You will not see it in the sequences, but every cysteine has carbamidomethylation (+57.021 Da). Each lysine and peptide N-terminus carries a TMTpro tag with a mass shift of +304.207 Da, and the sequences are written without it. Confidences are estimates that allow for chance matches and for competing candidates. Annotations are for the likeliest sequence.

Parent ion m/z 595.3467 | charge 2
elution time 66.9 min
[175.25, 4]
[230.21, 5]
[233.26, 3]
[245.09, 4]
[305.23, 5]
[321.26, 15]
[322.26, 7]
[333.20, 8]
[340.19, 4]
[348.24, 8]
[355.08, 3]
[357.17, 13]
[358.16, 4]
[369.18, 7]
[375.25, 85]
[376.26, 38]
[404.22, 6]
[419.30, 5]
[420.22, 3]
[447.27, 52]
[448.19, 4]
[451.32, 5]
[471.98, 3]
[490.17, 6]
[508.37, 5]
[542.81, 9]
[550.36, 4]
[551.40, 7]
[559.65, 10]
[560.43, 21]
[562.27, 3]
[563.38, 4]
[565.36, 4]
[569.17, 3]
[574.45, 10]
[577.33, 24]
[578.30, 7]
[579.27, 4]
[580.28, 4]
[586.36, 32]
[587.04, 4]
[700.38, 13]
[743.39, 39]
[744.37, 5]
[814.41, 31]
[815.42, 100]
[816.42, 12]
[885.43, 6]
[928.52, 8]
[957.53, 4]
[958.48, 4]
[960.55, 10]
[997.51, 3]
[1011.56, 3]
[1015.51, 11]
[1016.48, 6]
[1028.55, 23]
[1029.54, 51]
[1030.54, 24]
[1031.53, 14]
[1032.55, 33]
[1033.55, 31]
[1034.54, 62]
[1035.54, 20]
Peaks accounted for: 375.25 y3, 490.17 y4, 743.39 y7, 814.41 y8, 447.27 b2, 700.38 b5, 815.42 b6, 928.52 b7, 1015.51 b8, 245.09 y2-17, 357.17 y3-18, 997.51 b8-18, 348.24 a1, 419.30 a2, 586.36 p-18^2, 448.19 b2 iso1, 744.37 y7 iso1, 816.42 b6 iso1, 1016.48 b8 iso1
Peptide call: AAPGVDLSR
Chance of being right: 0.99
Next best: none close
Mods: only the fixed ones; Formula: C45[13C]7H89N13[15N]2O16; Theoretical neutral mass: 1188.6787 Da; Matched intensity: 45%; Cleavages seen: 6 of 8; Measured neutral mass: 1188.679 Da; Specificity: one end was not made by the enzyme

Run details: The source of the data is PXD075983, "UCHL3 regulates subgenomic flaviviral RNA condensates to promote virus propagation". Species of origin: Homo sapiens. Sample conditions: strain: HEK293; material: streptavidin pulldown of cell lysate; extract: biotinylated proteins (BASU proximity labelling, streptavidin enrichment); mixed conditions: ZIKV sfRNA-BoxB or control RNA motif, Zika virus or mock infection. Protease for the digest: trypsin. Tandem mass spectra were obtained on Q Exactive HF by means of CID fragmentation. Fragment tolerance: 0.5 m/z.